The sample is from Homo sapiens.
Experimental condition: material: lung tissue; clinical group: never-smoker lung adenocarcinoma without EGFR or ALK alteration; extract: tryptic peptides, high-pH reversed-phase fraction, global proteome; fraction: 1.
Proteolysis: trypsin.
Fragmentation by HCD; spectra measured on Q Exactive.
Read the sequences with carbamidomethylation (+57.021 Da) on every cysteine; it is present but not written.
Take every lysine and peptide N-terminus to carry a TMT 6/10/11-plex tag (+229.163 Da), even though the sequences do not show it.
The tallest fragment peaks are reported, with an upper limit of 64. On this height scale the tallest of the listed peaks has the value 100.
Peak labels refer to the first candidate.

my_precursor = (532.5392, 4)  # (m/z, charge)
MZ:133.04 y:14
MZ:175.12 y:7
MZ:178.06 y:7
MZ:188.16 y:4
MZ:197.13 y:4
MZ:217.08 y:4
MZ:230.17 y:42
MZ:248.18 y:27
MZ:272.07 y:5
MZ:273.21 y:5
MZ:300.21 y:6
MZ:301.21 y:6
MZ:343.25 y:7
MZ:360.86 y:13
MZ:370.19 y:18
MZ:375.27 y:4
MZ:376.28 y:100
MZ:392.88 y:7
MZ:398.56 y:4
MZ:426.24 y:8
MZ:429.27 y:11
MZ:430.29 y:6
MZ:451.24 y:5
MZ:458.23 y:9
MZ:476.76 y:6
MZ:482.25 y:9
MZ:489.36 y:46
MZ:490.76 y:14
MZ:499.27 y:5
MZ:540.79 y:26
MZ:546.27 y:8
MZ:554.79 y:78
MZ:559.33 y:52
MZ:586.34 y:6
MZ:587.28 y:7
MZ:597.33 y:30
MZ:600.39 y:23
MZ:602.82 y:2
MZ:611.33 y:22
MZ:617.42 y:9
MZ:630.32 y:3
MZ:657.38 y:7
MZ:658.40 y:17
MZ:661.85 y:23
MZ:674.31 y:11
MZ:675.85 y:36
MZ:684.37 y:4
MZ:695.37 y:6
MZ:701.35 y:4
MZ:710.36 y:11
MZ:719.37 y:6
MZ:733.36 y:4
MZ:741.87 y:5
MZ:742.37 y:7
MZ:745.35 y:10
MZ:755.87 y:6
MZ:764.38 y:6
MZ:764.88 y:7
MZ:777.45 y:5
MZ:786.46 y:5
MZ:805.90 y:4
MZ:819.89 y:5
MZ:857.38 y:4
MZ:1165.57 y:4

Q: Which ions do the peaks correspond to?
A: y_1 376.28 | y_2 489.36 | y_3 617.42 | y_4 777.45 | b_1 301.21 | b_2 429.27 | b_4 695.37 | b_5++ 426.24 | b_6++ 490.76 | b_7++ 554.79 | b_7+++ 370.19 | b_8++ 611.33 | b_9++ 675.85 | b_10++ 755.87 | b_11++ 819.89 | y_3-NH3 600.39 | b_6-NH3++ 482.25 | b_7-NH3++ 546.27 | b_8-NH3++ 602.82 | a_1 273.21 | C(cam) immonium 133.04 | tag ion 230.17

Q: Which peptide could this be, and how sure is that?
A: AQHEREQLECQLK
Certainty: almost certain